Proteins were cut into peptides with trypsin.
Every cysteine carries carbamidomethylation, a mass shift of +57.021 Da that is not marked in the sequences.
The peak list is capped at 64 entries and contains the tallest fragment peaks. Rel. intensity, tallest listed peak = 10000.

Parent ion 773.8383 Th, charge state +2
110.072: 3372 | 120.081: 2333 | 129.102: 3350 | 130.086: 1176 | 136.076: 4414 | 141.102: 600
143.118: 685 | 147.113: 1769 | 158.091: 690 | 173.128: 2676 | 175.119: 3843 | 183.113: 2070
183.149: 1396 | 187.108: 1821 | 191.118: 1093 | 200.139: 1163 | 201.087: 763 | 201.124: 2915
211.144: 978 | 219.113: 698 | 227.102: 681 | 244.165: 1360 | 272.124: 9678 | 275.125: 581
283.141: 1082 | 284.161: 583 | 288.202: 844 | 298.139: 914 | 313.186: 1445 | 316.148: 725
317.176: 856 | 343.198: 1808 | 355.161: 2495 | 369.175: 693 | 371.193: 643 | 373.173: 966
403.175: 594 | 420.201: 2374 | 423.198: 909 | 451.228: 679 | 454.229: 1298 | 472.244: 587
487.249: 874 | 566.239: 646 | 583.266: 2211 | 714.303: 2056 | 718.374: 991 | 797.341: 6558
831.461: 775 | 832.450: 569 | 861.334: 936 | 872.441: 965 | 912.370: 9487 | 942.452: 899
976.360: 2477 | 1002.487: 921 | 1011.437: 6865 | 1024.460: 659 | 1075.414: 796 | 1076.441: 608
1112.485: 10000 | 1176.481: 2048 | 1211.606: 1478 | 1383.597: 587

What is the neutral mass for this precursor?
Take the m/z, subtract 1.00728, multiply what remains by 2, and you get 1545.662 Da.

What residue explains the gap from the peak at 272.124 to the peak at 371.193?
It works out to 99.069, which fits valine (V) (residue mass 99.068).

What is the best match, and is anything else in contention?
VGDVTVDM[Oxidation]MYGGMR
Match probability: 98%
Other candidates: n/a

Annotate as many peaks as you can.
- 129.10: a2
- 136.08: imm Y
- 158.09: y1-17
- 175.12: y1
- 272.12: b3
- 298.14: int DVT-18
- 316.15: int DVT
- 343.20: a4
- 371.19: b4
- 373.17: int GDVT
- 403.18: y4-17
- 420.20: y4
- 454.23: b5-18
- 472.24: b5
- 566.24: y5-17
- 583.27: y5
- 714.30: y6
- 797.34: y7-64
- 861.33: y7
- 912.37: y8-64
- 976.36: y8
- 1011.44: y9-64
- 1112.49: y10-64
- 1176.48: y10
- 1383.60: y13-64

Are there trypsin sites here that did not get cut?
The peptide contains none.